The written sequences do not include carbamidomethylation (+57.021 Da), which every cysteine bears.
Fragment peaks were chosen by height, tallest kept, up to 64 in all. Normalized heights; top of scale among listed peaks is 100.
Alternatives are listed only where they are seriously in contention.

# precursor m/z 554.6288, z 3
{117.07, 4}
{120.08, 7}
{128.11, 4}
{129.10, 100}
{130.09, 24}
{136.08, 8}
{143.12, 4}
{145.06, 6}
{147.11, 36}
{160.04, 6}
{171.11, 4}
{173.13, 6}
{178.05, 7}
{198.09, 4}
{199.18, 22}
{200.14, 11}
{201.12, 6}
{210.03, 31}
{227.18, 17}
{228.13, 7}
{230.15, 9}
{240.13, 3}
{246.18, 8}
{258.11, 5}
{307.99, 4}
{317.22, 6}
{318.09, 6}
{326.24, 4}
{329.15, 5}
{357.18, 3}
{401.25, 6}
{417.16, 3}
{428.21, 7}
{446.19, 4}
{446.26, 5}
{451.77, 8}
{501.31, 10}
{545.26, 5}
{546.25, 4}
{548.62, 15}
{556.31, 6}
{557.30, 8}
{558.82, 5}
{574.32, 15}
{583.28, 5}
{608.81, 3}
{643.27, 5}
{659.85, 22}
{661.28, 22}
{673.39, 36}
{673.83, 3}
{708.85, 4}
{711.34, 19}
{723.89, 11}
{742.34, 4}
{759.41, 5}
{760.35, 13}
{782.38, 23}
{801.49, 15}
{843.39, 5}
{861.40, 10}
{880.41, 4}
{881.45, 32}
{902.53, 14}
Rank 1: GSAKSDDVTKVQEAVK
Match confidence: very high
Mods: none
Molecular formula: C69H120N20O27
Monoisotopic mass: 1660.8632 Da
Error: +0.8 ppm
Backbone bonds with an ion: 13 of 15
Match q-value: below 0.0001
Source protein: Phosphate acetyltransferase (pta, P65862)
Neutral mass: 1660.865 Da
Order not shown by the fragments: G1-S2, S5-D6
Assigned peaks: 117.07 = a2, 129.10 = y1-H2O, 130.09 = y1-NH3, 143.12 = internal AV-CO, 145.06 = b2, 147.11 = y1, 171.11 = internal AV, 173.13 = internal VT-CO, 198.09 = b3-H2O, 200.14 = internal AK, 201.12 = internal VT, 228.13 = internal VQ, 230.15 = internal TK, 246.18 = y2, 258.11 = internal QE, 317.22 = y3, 318.09 = internal SDD, 329.15 = internal QEA, 357.18 = internal VQE, 401.25 = y7++, 417.16 = internal SDDV, 428.21 = internal VQEA, 446.19 = internal KSDD, 446.26 = y4, 451.77 = y8++, 501.31 = y9++, 546.25 = b6, 548.62 = parent-H2O+++, 556.31 = y5-H2O, 557.30 = y5-NH3, 558.82 = y10++, 574.32 = y5, 608.81 = b12++, 643.27 = b7-H2O, 659.85 = y12++, 661.28 = b7, 673.39 = y6, 708.85 = b14++, 723.89 = y13++, 742.34 = b8-H2O, 759.41 = y14++, 760.35 = b8, 801.49 = y7, 843.39 = b9-H2O, 861.40 = b9, 902.53 = y8

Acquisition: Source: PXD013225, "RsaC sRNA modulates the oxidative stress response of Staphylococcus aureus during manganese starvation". Sample from Staphylococcus aureus. Proteins were cut into peptides with trypsin.